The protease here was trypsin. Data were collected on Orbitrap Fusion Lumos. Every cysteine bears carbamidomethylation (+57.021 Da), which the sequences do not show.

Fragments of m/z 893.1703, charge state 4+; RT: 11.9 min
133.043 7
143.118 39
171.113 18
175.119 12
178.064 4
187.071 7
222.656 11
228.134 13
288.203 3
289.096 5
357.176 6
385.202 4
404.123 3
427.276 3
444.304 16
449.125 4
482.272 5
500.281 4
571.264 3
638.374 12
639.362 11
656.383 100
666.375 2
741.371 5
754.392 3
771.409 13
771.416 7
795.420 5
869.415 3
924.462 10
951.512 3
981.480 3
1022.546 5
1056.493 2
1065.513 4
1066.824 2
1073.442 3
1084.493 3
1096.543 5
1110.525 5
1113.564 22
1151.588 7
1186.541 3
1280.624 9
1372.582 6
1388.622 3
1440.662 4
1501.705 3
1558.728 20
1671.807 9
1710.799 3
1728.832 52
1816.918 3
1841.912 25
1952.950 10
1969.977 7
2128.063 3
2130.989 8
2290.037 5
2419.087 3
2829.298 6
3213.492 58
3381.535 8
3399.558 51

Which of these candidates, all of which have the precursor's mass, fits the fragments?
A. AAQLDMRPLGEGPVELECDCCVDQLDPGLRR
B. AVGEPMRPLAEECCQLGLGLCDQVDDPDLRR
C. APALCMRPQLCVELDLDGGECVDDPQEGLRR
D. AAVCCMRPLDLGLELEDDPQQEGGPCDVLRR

(B)
Series b and y, matched ions: 4 for A, 28 for B, 3 for C and 3 for D.

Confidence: very strong
Peaks accounted for: 133.043 = immonium C(cam), 143.118 = a2+, 171.113 = b2+, 175.119 = y1+, 187.071 = internal GE, 222.656 = y3++, 228.134 = b3+, 289.096 = internal CQ, 357.176 = b4+, 385.202 = internal PMR, 404.123 = internal CDQ, 427.276 = y3-NH3+, 444.304 = y3+, 449.125 = internal CCQ, 482.272 = internal PDLR, 638.374 = y5-H2O+, 639.362 = y5-NH3+, 656.383 = y5+, 666.375 = internal PMRPLA, 741.371 = b7+, 771.409 = y6+, 869.415 = y7-NH3+, 951.512 = b9+, 1022.546 = b10+, 1056.493 = y18-H2O++, 1065.513 = y18++, 1096.543 = y9-NH3+, 1113.564 = y9+, 1151.588 = b11+, 1280.624 = b12+, 1388.622 = y11+, 1440.662 = b13+, 1501.705 = y12+, 1558.728 = y13+, 1671.807 = y14+, 1728.832 = y15+, 1841.912 = y16+, 1952.950 = y17-NH3+, 1969.977 = y17+, 2290.037 = y19+, 2419.087 = y20+, 2829.298 = y24+, 3213.492 = y27+, 3381.535 = y29-H2O+, 3399.558 = y29+